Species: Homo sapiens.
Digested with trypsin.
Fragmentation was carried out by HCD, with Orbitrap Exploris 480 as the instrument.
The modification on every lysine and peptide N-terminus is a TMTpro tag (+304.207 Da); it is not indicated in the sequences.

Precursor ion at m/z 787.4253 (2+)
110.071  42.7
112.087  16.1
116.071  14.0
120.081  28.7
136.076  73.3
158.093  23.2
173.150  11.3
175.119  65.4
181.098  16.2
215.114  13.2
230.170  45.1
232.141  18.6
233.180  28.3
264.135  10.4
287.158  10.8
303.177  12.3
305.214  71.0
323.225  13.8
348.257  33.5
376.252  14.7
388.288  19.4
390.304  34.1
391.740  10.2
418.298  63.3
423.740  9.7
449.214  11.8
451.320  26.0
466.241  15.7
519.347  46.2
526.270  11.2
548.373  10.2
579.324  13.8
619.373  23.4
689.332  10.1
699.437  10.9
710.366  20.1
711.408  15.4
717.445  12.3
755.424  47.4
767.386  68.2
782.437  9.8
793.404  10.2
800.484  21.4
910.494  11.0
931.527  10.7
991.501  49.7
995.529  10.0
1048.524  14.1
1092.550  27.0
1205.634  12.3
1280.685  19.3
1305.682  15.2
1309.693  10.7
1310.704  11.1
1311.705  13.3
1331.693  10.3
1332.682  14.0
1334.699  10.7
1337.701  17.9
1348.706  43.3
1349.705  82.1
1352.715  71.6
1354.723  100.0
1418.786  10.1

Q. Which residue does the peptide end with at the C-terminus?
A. Arginine (R)

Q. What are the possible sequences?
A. LTPTM(+15.99)MLYAGR
Conf.: high
Next best: LTPTMM(+15.99)LYAGR, very low
The fragments leave the site open.

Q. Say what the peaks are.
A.
- imm R-NH3, 112.087
- imm Y, 136.076
- y1-NH3+, 158.093
- y1+, 175.119
- y2-NH3+, 215.114
- y2+, 232.141
- y3+, 303.177
- whole tag, 305.214
- a1+, 390.304
- b1+, 418.298
- y4-NH3+, 449.214
- y4+, 466.241
- b2+, 519.347
- y5+, 579.324
- b4-H2O+, 699.437
- y6+, 710.366
- b4+, 717.445
- parent-CH4SO++, 755.424
- y7-CH4SO+, 793.404
- b5-CH4SO+, 800.484
- b6-CH4SO+, 931.527
- y9-CH4SO+, 991.501
- b6+, 995.529
- y10-CH4SO+, 1092.550

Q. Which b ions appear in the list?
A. b1, b2, b4 and b6.